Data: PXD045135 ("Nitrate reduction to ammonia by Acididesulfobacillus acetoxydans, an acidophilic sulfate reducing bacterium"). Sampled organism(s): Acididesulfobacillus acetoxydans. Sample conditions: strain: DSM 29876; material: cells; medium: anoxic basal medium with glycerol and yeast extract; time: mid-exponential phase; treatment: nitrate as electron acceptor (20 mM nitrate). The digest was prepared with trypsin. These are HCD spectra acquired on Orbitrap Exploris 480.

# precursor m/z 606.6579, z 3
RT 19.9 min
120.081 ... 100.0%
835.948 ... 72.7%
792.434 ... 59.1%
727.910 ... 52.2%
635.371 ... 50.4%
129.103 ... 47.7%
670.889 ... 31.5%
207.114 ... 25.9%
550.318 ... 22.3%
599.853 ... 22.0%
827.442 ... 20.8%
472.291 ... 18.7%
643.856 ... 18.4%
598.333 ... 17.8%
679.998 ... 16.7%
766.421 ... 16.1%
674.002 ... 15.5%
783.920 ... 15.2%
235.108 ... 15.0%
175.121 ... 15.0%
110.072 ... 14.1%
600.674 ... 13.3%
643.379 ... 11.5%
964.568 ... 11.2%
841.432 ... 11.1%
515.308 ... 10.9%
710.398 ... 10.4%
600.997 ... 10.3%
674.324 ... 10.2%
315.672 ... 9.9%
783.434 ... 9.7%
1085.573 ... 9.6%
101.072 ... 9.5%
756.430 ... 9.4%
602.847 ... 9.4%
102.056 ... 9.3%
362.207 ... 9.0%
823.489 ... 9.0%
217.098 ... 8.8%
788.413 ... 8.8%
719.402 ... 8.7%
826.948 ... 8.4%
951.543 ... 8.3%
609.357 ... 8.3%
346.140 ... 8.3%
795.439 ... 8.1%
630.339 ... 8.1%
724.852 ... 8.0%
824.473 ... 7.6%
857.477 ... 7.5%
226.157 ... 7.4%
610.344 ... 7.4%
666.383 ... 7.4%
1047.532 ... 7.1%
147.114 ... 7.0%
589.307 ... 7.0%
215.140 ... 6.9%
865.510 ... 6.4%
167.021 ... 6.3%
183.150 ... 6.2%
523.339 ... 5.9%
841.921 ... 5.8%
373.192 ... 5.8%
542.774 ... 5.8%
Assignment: FSENAAVLIKDDRSPR
ID confidence: 0.99
Mods: none
Calculated mass: 1816.9432 Da
Precursor mass error: +4.8 ppm
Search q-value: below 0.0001
Organism: Acididesulfobacillus acetoxydans
Precursor neutral mass: 1816.952 Da
Residues whose order the peaks leave open: L8-D11, R13-P15
Annotated peaks:
120.081 ... 100.0% (immonium F)
835.948 ... 72.7% (y15++)
792.434 ... 59.1% (y14++)
727.910 ... 52.2% (y13++)
635.371 ... 50.4% (y11++)
129.103 ... 47.7% (unassigned)
670.889 ... 31.5% (y12++)
207.114 ... 25.9% (a2)
550.318 ... 22.3% (y9++)
599.853 ... 22.0% (y10++)
827.442 ... 20.8% (y15-NH3++)
472.291 ... 18.7% (unassigned)
643.856 ... 18.4% (unassigned)
598.333 ... 17.8% (unassigned)
679.998 ... 16.7% (unassigned)
766.421 ... 16.1% (unassigned)
674.002 ... 15.5% (unassigned)
783.920 ... 15.2% (y14-NH3++)
235.108 ... 15.0% (b2)
175.121 ... 15.0% (y1)
110.072 ... 14.1% (unassigned)
600.674 ... 13.3% (unassigned)
643.379 ... 11.5% (unassigned)
964.568 ... 11.2% (unassigned)
841.432 ... 11.1% (unassigned)
515.308 ... 10.9% (y4)
710.398 ... 10.4% (unassigned)
600.997 ... 10.3% (unassigned)
674.324 ... 10.2% (unassigned)
315.672 ... 9.9% (y5++)
783.434 ... 9.7% (y14-H2O++)
1085.573 ... 9.6% (unassigned)
101.072 ... 9.5% (unassigned)
756.430 ... 9.4% (unassigned)
602.847 ... 9.4% (unassigned)
102.056 ... 9.3% (immonium E)
362.207 ... 9.0% (unassigned)
823.489 ... 9.0% (unassigned)
217.098 ... 8.8% (b2-H2O)
788.413 ... 8.8% (unassigned)
719.402 ... 8.7% (y13-NH3++)
826.948 ... 8.4% (y15-H2O++)
951.543 ... 8.3% (unassigned)
609.357 ... 8.3% (unassigned)
346.140 ... 8.3% (b3-H2O)
795.439 ... 8.1% (unassigned)
630.339 ... 8.1% (y5)
724.852 ... 8.0% (unassigned)
824.473 ... 7.6% (unassigned)
857.477 ... 7.5% (unassigned)
226.157 ... 7.4% (unassigned)
610.344 ... 7.4% (unassigned)
666.383 ... 7.4% (unassigned)
1047.532 ... 7.1% (unassigned)
147.114 ... 7.0% (unassigned)
589.307 ... 7.0% (unassigned)
215.140 ... 6.9% (unassigned)
865.510 ... 6.4% (unassigned)
167.021 ... 6.3% (unassigned)
183.150 ... 6.2% (unassigned)
523.339 ... 5.9% (unassigned)
841.921 ... 5.8% (unassigned)
373.192 ... 5.8% (unassigned)
542.774 ... 5.8% (unassigned)
Looks chimeric with: RLPGVENVQLTHPSIR/3 at m/z 606.01, with 472.291 is y4 | 523.339 is b5 | 710.398 is y6 | 766.421 is b7 | 823.489 is y7 | 951.543 is y8